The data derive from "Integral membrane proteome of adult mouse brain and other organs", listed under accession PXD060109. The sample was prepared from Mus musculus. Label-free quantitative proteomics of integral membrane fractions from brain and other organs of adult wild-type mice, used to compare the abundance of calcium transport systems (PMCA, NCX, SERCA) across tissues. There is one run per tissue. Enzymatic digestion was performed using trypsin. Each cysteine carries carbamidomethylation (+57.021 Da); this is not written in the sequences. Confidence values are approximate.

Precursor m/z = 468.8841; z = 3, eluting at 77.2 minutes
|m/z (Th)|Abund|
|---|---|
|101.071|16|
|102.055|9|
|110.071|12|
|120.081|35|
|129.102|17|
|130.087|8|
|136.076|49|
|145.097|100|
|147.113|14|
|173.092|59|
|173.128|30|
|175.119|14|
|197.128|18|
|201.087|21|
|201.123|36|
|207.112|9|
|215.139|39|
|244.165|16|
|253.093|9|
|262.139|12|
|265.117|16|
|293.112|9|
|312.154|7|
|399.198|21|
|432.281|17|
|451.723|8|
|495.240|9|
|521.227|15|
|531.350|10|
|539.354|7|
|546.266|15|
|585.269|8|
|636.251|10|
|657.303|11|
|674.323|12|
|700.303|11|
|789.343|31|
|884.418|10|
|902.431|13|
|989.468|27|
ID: DLYEAIDSEGHR (90%)
Molecular formula: C59H89N17O23 | Precursor error: -0.9 ppm | Share of listed intensity explained: 21% | Protein's organism: Mus musculus
Interpreted peaks:
| m/z | ion |
|---|---|
| 175.119 | y1 +R |
| 585.269 | y5 |
| 700.303 | y6 +D |
| 884.418 | y8 +AI |
| 521.227 | b4 |
| 201.123 | a2 |
| 102.055 | immonium E |
| 110.071 | immonium H |
| 136.076 | immonium Y |
Apparently also in the isolation window: TAELSLDQFHDK, charge 3, m/z 468.56; its peaks: y1 147.113, b2 173.092, y2 262.139, y3 399.198, y4 546.266, y5 674.323, y7 902.431, y8 989.468